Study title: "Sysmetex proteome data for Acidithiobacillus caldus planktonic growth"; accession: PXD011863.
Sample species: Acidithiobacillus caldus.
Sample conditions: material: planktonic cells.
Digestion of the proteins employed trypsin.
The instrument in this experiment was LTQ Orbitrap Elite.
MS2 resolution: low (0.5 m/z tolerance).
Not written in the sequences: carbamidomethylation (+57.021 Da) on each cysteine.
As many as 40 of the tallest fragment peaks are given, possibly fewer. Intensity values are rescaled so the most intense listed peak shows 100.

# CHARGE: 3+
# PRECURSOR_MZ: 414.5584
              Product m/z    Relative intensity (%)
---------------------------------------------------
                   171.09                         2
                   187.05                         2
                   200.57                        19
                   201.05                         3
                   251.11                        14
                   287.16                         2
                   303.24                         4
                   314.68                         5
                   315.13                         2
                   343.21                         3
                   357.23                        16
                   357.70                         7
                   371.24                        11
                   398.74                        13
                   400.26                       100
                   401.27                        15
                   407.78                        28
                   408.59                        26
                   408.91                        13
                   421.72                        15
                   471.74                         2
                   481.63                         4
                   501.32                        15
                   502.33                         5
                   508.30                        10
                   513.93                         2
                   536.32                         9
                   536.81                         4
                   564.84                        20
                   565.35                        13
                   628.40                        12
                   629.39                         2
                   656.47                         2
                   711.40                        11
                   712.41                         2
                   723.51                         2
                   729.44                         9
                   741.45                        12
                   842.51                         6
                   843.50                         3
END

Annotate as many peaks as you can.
{"303.24": "y2", "400.26": "y3", "200.57": "y3^2", "501.32": "y4", "251.11": "y4^2", "729.44": "y6", "536.32": "y9^2", "564.84": "y10^2", "171.09": "b2", "628.40": "b6", "314.68": "b6^2", "741.45": "b7", "371.24": "b7^2", "842.51": "b8", "421.72": "b8^2", "711.40": "y6-H2O", "723.51": "b7-H2O", "401.27": "y3 13C", "502.33": "y4 13C", "629.39": "b6 13C", "712.41": "y6-H2O 13C", "843.50": "b8 13C"}

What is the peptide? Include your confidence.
{"LGERGDITPQR": "almost certain, 99%"}

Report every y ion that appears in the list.
y2, y3, y4, y6, y9 and y10.

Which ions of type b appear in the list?
b2, b6, b7 and b8.

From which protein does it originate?
Aldehyde reductase (BAE27_03535, A0A1E7YQ34), residues 364 to 374.